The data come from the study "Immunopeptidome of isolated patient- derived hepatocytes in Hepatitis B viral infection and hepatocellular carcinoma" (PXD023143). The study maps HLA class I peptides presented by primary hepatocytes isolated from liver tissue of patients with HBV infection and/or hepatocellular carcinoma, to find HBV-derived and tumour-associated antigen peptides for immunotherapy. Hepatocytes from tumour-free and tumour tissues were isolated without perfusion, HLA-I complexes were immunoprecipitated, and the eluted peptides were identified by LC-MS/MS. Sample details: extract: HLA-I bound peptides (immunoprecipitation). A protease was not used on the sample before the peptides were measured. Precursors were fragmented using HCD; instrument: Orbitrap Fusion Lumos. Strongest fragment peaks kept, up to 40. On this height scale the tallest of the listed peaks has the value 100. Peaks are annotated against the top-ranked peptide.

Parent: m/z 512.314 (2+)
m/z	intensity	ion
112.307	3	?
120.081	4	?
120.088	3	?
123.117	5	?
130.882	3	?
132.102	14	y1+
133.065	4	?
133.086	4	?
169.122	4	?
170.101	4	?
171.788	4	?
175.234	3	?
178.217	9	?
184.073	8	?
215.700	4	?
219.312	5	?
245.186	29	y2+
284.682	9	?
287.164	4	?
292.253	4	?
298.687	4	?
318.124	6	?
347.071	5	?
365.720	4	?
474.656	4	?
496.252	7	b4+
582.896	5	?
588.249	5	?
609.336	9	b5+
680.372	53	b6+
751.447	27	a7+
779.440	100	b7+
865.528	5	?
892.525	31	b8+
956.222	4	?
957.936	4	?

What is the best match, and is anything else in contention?
(pyro)-QRIDLAVLL 99%